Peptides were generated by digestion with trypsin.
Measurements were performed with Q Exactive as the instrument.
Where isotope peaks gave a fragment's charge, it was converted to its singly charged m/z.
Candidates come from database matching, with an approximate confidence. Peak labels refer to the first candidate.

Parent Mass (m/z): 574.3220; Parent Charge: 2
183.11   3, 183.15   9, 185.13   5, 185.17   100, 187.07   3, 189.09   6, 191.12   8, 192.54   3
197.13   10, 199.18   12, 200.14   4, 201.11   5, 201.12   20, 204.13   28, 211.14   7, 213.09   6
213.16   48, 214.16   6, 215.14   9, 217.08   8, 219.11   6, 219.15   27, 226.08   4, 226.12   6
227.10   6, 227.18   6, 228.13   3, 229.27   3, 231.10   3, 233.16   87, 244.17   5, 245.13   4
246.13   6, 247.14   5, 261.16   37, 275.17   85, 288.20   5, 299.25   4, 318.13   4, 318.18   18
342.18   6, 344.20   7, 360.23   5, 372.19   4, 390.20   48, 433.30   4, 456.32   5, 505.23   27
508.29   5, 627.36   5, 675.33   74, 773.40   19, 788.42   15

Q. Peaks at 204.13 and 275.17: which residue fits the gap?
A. With a residue mass of 71.04, alanine (A) matches the gap of 71.04.

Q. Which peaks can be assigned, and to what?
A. 204.13 -> y2; 275.17 -> y3; 390.20 -> y4; 505.23 -> y5; 675.33 -> y7; 788.42 -> y8; 213.16 -> b2; 360.23 -> b3; 372.19 -> y4-H2O; 185.17 -> a2; 187.07 -> N[+0.9840]A internal; 219.15 -> VF-CO internal; 233.16 -> FL-CO internal; 247.14 -> VF internal; 261.16 -> FL internal; 318.18 -> FLG internal; 214.16 -> b2 M+1

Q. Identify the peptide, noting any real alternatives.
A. LVFLGLDN[+0.9840]AGK [very strong, 99%]

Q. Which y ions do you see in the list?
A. y2, y3, y4, y5, y7 and y8.

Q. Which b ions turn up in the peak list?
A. b2 and b3.

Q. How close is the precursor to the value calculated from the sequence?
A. The theoretical value, m/z 574.3215, yields a relative error of +0.8 ppm.